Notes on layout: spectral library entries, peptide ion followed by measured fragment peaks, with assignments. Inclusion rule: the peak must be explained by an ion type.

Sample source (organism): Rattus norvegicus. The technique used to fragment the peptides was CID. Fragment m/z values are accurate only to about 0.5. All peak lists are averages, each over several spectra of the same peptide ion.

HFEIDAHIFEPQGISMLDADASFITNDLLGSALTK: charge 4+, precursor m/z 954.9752
Peak: 519.4 / 19 y(5)
Peak: 576.5 / 42 y(6)
Peak: 620.3 / 33 b(10)(2+)
Peak: 818.0 / 97 b(14)(2+)
Peak: 896.0 / 35 b(24)(3+)
Peak: 917.5 / 23 y(9)
Peak: 1031.6 / 19 y(10)
Peak: 1043.6 / 44 b(28)(3+)
Peak: 1081.3 / 100 b(29)(3+)
Peak: 1097.9 / 38 y(31)(3+)
Peak: 1100.4 / 91 b(30)(3+)
Peak: 1132.6 / 28 y(11)
Peak: 1153.0 / 69 b(32)(3+)
Peak: 1169.5 / 21 b(21)(2+)
Peak: 1190.7 / 74 b(33)(3+)
Peak: 1204.3 / 30 b(22)-H2O(2+)
Peak: 1224.5 / 71 b(34)(3+)
Peak: 1239.5 / 20 b(10)
Peak: 1287.0 / 50 b(23)(2+)
Peak: 1564.8 / 22 b(28)(2+)
Chance of being right: 0.99

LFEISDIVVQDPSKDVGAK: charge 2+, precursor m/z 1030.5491
Peak: 374.4 / 13 y(4)
Peak: 390.3 / 5 b(3)
Peak: 489.3 / 6 y(5)
Peak: 669.3 / 4 y(13)-H2O(2+)
Peak: 705.4 / 8 b(6)
Peak: 779.4 / 6 y(15)(2+)
Peak: 786.4 / 5 b(14)(2+)
Peak: 800.3 / 7 b(7)-H2O
Peak: 801.4 / 100 y(8)
Peak: 802.5 / 35 y(8) 13C
Peak: 818.4 / 10 b(7)
Peak: 819.3 / 5 b(7) 13C
Peak: 836.2 / 11 y(16)(2+)
Peak: 898.4 / 6 y(9)-H2O
Peak: 899.5 / 9 b(8)-H2O
Peak: 900.7 / 14 y(17)(2+)
Peak: 916.4 / 27 y(9)
Peak: 998.4 / 8 b(9)-H2O
Peak: 1016.7 / 14 b(9)
Peak: 1143.5 / 43 y(11)
Peak: 1242.5 / 36 y(12)
Peak: 1243.6 / 21 y(12) 13C
Peak: 1259.4 / 12 b(11)
Peak: 1260.4 / 7 b(11) 13C
Peak: 1355.6 / 17 y(13)
Peak: 1470.7 / 6 y(14)
Peak: 1471.7 / 5 y(14) 13C
Peak: 1557.7 / 10 y(15)
Peak: 1558.7 / 6 y(15) 13C
Peak: 1686.7 / 21 b(15)
Peak: 1687.6 / 16 b(15) 13C
Peak: 1785.7 / 8 b(16)
Chance of being right: 0.99

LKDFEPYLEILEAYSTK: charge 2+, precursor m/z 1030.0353
Peak: 569.3 / 8 y(5)
Peak: 615.3 / 5 b(5)-H2O
Peak: 633.4 / 18 b(5)
Peak: 634.4 / 5 b(5) 13C
Peak: 698.5 / 7 y(6)
Peak: 811.5 / 9 y(7)
Peak: 924.4 / 10 y(8)
Peak: 925.5 / 6 y(8) 13C
Peak: 973.9 / 9 y(16)(2+)
Peak: 988.7 / 8 b(8)-H2O
Peak: 1006.8 / 13 b(8)
Peak: 1118.6 / 7 b(9)-NH3
Peak: 1135.6 / 5 b(9)
Peak: 1136.6 / 5 b(9) 13C
Peak: 1166.5 / 9 y(10)
Peak: 1167.4 / 5 y(10) 13C
Peak: 1248.8 / 6 b(10)
Peak: 1361.8 / 5 b(11)
Peak: 1426.6 / 100 y(12)
Peak: 1490.7 / 7 b(12)
Peak: 1555.8 / 10 y(13)
Peak: 1703.0 / 7 y(14)
Peak: 1704.0 / 6 y(14) 13C
Peak: 1724.8 / 6 b(14)
Peak: 1817.8 / 15 y(15)
Peak: 1819.0 / 9 y(15) 13C
Chance of being right: 0.99

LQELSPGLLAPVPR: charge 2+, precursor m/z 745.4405
Peak: 272.2 / 7 y(2)
Peak: 371.3 / 9 y(3) or b(3)
Peak: 456.2 / 5 a(4)
Peak: 468.4 / 33 y(4)
Peak: 484.3 / 7 b(4)
Peak: 539.4 / 37 y(5)
Peak: 553.3 / 8 b(5)-H2O
Peak: 571.3 / 17 b(5)
Peak: 652.5 / 18 y(6)
Peak: 736.6 / 21 prec-H2O(2+)
Peak: 838.5 / 10 b(8)
Peak: 919.5 / 100 y(9)
Peak: 920.6 / 14 y(9) 13C
Peak: 933.5 / 7 b(9)-H2O
Peak: 951.5 / 24 b(9)
Peak: 952.6 / 6 b(9) 13C
Peak: 1004.6 / 6 b(10)-H2O
Peak: 1006.6 / 41 y(10)
Peak: 1007.6 / 8 y(10) 13C
Peak: 1022.5 / 22 b(10)
Peak: 1119.7 / 15 y(11) or b(11)
Peak: 1218.6 / 12 b(12)
Peak: 1248.7 / 24 y(12)
Chance of being right: 0.99

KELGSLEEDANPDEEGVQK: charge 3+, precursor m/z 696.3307
Peak: 431.3 / 8 y(4)
Peak: 451.4 / 100 y(8)(2+)
Peak: 508.5 / 21 y(9)(2+)
Peak: 560.4 / 6 y(5)
Peak: 594.0 / 37 b(11)(2+)
Peak: 628.5 / 4 b(6)
Peak: 665.9 / 9 y(12)(2+)
Peak: 757.3 / 5 b(7)
Peak: 804.4 / 7 y(7)
Peak: 828.9 / 11 b(15)(2+)
Peak: 883.5 / 5 y(8)-H2O
Peak: 901.4 / 82 y(8)
Peak: 902.3 / 28 y(8) 13C
Peak: 907.1 / 12 b(17)(2+)
Peak: 915.6 / 4 y(17)(2+)
Peak: 971.1 / 20 b(18)(2+) or y(18)-H2O(2+)
Peak: 1015.5 / 11 y(9)
Peak: 1016.4 / 4 y(9) 13C
Peak: 1072.5 / 15 b(10)
Peak: 1073.4 / 6 b(10) 13C
Peak: 1169.5 / 11 b(11)-NH3
Peak: 1170.5 / 6 b(11)-NH3 13C
Peak: 1186.4 / 25 b(11)
Peak: 1187.6 / 12 b(11) 13C
Chance of being right: 0.99